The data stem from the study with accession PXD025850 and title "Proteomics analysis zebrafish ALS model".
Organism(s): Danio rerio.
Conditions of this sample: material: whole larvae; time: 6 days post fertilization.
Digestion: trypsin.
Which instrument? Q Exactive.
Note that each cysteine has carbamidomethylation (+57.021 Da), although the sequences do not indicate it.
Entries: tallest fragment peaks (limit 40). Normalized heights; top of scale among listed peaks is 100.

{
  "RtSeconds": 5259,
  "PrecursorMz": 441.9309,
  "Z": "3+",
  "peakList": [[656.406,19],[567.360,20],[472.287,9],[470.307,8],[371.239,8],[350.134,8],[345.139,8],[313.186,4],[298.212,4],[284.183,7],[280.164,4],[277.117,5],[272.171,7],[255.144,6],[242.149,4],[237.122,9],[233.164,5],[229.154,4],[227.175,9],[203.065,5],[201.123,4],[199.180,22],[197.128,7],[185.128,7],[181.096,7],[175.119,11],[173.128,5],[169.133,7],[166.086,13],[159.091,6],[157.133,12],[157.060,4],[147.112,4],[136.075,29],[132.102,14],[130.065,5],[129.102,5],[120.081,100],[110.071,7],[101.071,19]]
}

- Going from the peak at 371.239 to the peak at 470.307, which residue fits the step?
  With a residue mass of 99.068, valine (V) matches the gap of 99.068.

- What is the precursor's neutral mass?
  Subtract 1.00728 from the m/z and multiply the result by 3: 1322.771 Da.

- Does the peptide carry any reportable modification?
  Nope.

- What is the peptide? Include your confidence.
  ALQPTVFPVVPR
Assignment confidence: firm

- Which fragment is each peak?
  101.071,Imm-Q
120.081,Imm-F
157.133,a2
169.133,int PV-CO
173.128,int TV-CO
175.119,y1
185.128,b2
197.128,int PV
201.123,int TV
242.149,int LQ
255.144,y2-NH3
272.171,y2
284.183,y5^2
313.186,b3
371.239,y3
470.307,y4
567.360,y5

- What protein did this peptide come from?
  Long-chain-fatty-acid--CoA ligase 5 isoform X1 (acsl5, A0AC58GVC4), residues 342 to 353.

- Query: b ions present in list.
  b2 and b3.